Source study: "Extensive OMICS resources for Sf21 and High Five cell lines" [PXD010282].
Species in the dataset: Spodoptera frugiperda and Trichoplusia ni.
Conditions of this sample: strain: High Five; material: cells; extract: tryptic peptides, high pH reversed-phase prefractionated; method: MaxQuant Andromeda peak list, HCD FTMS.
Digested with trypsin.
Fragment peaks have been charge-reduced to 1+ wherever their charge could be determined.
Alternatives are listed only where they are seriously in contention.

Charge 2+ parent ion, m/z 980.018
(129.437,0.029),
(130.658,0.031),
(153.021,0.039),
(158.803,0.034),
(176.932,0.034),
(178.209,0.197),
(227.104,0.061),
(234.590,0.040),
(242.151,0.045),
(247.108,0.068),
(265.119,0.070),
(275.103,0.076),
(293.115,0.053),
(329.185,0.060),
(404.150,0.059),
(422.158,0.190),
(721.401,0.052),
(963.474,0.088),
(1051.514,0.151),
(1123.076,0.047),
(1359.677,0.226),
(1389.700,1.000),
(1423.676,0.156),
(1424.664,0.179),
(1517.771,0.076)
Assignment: QLSLQPQLGSADLNATFR - probable
Formula: C85H139N25O28; Explained intensity: 45%; Bond coverage: 6 of 17; Observed mass: 1958.021 Da; Order not shown by the fragments: Q1-L2, P6-L8, G9-D12, L13-R18
Annotation: y13 at 1389.700; y10 at 1051.514; y14 at 1517.771; b3 at 329.185; y6 at 721.401; b2 at 242.151